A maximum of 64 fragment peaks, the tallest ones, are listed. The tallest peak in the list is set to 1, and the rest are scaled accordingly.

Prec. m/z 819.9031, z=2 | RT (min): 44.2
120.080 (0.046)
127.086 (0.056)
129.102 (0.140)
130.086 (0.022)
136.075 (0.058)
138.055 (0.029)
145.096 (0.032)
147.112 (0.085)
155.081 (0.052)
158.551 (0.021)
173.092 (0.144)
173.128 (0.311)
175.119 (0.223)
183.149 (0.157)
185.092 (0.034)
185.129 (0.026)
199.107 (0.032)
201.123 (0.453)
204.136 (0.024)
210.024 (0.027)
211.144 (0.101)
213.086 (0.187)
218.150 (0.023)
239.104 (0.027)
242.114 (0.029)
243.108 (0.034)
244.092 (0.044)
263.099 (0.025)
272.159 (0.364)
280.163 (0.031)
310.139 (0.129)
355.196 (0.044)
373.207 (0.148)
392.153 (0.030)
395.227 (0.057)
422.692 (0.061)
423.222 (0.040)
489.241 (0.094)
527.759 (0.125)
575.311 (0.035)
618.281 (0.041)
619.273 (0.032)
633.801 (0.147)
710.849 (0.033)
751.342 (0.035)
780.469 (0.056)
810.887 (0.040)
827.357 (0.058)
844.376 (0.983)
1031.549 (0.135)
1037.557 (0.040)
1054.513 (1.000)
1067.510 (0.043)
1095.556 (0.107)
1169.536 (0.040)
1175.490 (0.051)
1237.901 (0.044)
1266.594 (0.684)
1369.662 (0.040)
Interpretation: SLATPDPIPEEGQER [very strong, 99%]
Explained intensity: 80%; Bond coverage: 9 of 14; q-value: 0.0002; Species: Phaeocystis antarctica; Measured neutral mass: 1637.792 Da; Residues the ladder does not order: S1-L2, P7-I8, P9-E10, G12-E14
Labelled peaks: 175.119 y1, 489.241 y4, 618.281 y5, 844.376 y7, 422.692 y7^2, 1054.513 y9, 527.759 y9^2, 1169.536 y10, 1266.594 y11, 633.801 y11^2, 201.123 b2, 272.159 b3, 373.207 b4, 827.357 y7-17, 355.196 b4-18, 173.128 a2, 810.887 p-18^2, 145.096 int. AT-28, 155.081 int. AT-18, 173.092 int. AT, 183.149 int. PI-28, 185.092 int. PD-28, 185.129 int. LA, 199.107 int. TP, 211.144 int. PI, 213.086 int. PD, 310.139 int. PDP, 423.222 int. PDPI

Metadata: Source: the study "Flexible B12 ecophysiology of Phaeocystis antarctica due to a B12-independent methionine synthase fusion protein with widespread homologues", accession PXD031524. Sample organism: Phaeocystis antarctica. The protease here was trypsin. The mass spectrometer was Q Exactive.